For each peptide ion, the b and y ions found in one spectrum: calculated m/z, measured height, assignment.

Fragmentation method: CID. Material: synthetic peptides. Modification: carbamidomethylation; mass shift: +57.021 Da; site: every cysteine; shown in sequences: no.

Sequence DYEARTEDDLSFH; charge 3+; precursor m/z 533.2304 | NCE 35
- 252.134:500 "y4^2+"
- 279.098:1700 "b2"
- 303.145:100 "y2"
- 367.161:200 "y6^2+"
- 368.667:100 "b6^2+"
- 390.177:1100 "y3"
- 408.140:700 "b3"
- 431.682:100 "y7^2+"
- 433.188:1100 "b7^2+"
- 479.177:700 "b4"
- 482.206:400 "y8^2+"
- 490.701:1801 "b8^2+"
- 503.261:600 "y4"
- 548.215:400 "b9^2+"
- 560.257:2400 "y9^2+"
- 595.775:6802 "y10^2+"
- 604.757:800 "b10^2+"
- 618.288:800 "y5"
- 635.278:300 "b5"
- 648.273:300 "b11^2+"
- 660.297:10000 "y11^2+"
- 721.807:500 "b12^2+"
- 733.315:1500 "y6"
- 736.326:200 "b6"
- 741.828:200 "y12^2+"
- 865.369:100 "b7"

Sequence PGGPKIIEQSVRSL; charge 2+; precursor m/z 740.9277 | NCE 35
- 309.156:300 "b4"
- 375.235:700 "y3"
- 396.734:300 "b8^2+"
- 409.722:100 "y7^2+"
- 437.251:2100 "b5"
- 474.303:600 "y4"
- 504.280:100 "b10^2+"
- 522.806:800 "y9^2+"
- 550.335:1200 "b6"
- 553.814:100 "b11^2+"
- 561.336:1400 "y5"
- 586.854:200 "y10^2+"
- 631.864:4199 "b12^2+"
- 635.380:2500 "y11^2+"
- 663.419:3601 "b7"
- 675.380:2300 "b13^2+"
- 689.394:3501 "y6"
- 692.401:2700 "y13^2+"
- 792.461:2000 "b8"
- 818.437:4099 "y7"
- 920.520:800 "b9"
- 931.521:10000 "y8"
- 1007.552:500 "b10"
- 1044.605:4299 "y9"
- 1106.620:600 "b11"
- 1172.700:400 "y10"
- 1269.753:400 "y11"
- 1326.774:100 "y12"
- 1383.795:100 "y13"

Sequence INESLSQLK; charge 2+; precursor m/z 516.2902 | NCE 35
- 147.113:100 "y1"
- 228.134:3899 "b2"
- 260.197:1000 "y2"
- 357.177:2400 "b3"
- 388.255:1000 "y3"
- 444.209:1100 "b4"
- 459.748:1100 "y8^2+"
- 475.287:5801 "y4"
- 557.293:1100 "b5"
- 588.372:3899 "y5"
- 644.325:300 "b6"
- 675.404:6802 "y6"
- 772.384:500 "b7"
- 804.446:10000 "y7"
- 885.468:900 "b8"
- 918.489:2500 "y8"

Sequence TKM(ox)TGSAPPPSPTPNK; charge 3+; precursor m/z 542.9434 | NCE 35
- 347.165:200 "b7^2+"
- 358.208:100 "y3"
- 395.692:1400 "b8^2+"
- 419.227:500 "y8^2+"
- 444.218:900 "b9^2+"
- 459.256:900 "y4"
- 467.753:10000 "y9^2+"
- 492.745:200 "b10^2+"
- 503.272:400 "y10^2+"
- 556.309:200 "y5"
- 575.299:100 "y12^2+"
- 622.286:200 "b6"
- 635.311:100 "b13^2+"
- 643.341:200 "y6"
- 693.324:4099 "b7"
- 699.340:200 "y14^2+"
- 740.394:1500 "y7"
- 790.376:300 "b8"
- 837.446:1200 "y8"
- 934.499:200 "y9"

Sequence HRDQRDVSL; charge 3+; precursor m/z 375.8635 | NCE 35
- 132.102:1482 "y1"
- 147.587:185 "b2^2+"
- 205.101:926 "b3^2+"
- 219.134:1482 "y2"
- 318.202:370 "y3"
- 347.181:370 "b5^2+"
- 404.694:6665 "b6^2+"
- 409.194:1296 "b3"
- 454.228:4075 "b7^2+"
- 494.762:926 "y8^2+"
- 497.744:10000 "b8^2+"
- 717.389:185 "y6"